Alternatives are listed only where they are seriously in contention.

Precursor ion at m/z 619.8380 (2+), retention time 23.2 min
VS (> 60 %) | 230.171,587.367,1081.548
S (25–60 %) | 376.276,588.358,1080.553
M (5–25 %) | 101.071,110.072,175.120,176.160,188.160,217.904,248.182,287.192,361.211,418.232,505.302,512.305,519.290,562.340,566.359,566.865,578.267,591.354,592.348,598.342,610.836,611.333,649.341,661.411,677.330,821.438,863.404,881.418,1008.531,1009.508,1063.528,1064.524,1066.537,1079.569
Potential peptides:
1. [+229.1629]-GMC[+57.0215]VGEK[+229.1629] - 0.99
Chemical formula: C46[13C]8H93N11[15N]2O15S2; Matched intensity: 35%; Backbone bonds with an ion: 5 of 6; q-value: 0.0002; Measured neutral mass: 1237.661 Da; Order not fixed by the main ion series: G5-E6
Peak identities: y1 at 376.276, y3 at 562.340, y4 at 661.411, y5 at 821.438, b1 at 287.192, b2 at 418.232, b3 at 578.267, b4 at 677.330, b6 at 863.404, a4 at 649.341, precursor-H2O²⁺ at 610.836, whole tag at 230.171, precursor-H2O²⁺+i at 611.333

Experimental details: The sample derives from Rattus norvegicus. Protein digestion was performed with trypsin. Measured on Q Exactive HF (HCD).